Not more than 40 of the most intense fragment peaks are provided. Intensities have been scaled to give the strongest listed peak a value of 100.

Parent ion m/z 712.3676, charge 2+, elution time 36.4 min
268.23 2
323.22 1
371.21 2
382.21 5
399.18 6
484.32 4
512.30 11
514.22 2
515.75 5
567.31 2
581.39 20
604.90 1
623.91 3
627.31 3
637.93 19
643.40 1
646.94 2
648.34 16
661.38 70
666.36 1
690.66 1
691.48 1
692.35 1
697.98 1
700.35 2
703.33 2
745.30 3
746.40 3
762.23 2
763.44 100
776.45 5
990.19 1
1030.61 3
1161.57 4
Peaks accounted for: {"661.38": "y6", "776.45": "y7", "648.34": "b3", "763.44": "b4", "1030.61": "b7", "515.75": "b7^2", "1161.57": "b8", "581.39": "b8^2", "637.93": "b9^2", "745.30": "b4-H2O"}
Assignment: (tmt)-RFDDPGLMLM, 99%
Mass error: +0.3 ppm
Matched intensity: 81%
Bonds covered: 5 of 9
Measured neutral mass: 1422.721 Da
Peptide ends: one end was not made by the enzyme

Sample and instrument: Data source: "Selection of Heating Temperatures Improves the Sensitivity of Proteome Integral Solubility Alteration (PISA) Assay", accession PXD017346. Source species: Homo sapiens. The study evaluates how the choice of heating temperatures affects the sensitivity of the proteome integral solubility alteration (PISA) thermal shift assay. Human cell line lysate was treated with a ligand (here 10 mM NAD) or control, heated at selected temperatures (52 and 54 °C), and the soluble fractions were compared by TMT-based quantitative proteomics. Sample conditions: material: cell line lysate. Enzymatic digestion was performed using trypsin. The fragmentation method was CID, and the measurements were made on Orbitrap Fusion. Fragment masses are of low resolution, good to about 0.5 m/z.